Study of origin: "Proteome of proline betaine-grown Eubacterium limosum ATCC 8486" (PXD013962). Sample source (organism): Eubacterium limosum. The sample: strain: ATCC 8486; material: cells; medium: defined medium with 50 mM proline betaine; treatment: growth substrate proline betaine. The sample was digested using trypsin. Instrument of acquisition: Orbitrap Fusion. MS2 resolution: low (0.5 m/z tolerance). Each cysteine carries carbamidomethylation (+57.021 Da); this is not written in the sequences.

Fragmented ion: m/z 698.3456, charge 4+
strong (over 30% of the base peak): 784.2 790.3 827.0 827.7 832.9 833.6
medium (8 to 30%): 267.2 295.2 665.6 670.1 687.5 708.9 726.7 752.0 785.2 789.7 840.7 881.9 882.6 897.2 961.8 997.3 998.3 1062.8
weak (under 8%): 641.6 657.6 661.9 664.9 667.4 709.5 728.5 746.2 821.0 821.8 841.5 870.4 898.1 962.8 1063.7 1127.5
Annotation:
728.5,y6
670.1,y11++
784.2,y13++ +DL
840.7,y14++ +I
897.2,y15++ +L
961.8,y16++ +E
641.6,y16+++
997.3,y17++ +A
1062.8,y18++ +M
708.9,y18+++
1127.5,y19++ +E
752.0,y19+++
789.7,y20+++ +N
881.9,y22+++ +FE
295.2,b2 +FF
667.4,b5 +ENE
827.0,y21-H2O+++
267.2,a2
726.7,y12++ or b12++
832.9,y21+++ or b14-H2O++
Rank 1: FFENEMAELIDLTEDHKPELTLR
ID confidence: secure, 99%
Alternatives: n/a
Modifications: none | Elemental formula: C124H192N30O41S | Monoisotopic mass: 2789.3582 Da | Precursor error: -1.8 ppm | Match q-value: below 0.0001 | Neutral mass: 2789.353 Da | Order taken from the database: D11-L12, T13-K17, P18-R23